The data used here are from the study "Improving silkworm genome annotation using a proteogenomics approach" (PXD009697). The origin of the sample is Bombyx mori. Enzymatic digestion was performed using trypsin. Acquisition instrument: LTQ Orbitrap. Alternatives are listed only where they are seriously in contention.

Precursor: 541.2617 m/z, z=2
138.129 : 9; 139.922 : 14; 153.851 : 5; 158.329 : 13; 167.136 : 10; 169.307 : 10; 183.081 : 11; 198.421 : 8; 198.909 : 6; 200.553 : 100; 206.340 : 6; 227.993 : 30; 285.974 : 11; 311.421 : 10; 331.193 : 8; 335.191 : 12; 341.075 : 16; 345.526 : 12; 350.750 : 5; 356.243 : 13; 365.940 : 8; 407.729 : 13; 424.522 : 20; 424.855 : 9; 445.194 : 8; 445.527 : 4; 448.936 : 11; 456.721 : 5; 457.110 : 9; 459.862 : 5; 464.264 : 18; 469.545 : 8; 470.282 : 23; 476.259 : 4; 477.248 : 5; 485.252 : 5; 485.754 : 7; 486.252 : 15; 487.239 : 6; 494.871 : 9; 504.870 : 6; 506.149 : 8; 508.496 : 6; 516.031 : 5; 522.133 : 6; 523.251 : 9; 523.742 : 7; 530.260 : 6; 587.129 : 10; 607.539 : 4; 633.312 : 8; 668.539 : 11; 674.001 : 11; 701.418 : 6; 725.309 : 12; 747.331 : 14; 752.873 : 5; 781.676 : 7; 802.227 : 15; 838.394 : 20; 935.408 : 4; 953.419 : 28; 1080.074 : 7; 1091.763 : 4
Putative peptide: KDLGMSN[Deamidated]TSK - 75%
Measured neutral mass: 1080.509 Da
Ions assigned:
335.191 → y_3+
725.309 → y_7+
747.331 → b_7+
838.394 → y_8+
935.408 → b_9+
953.419 → y_9+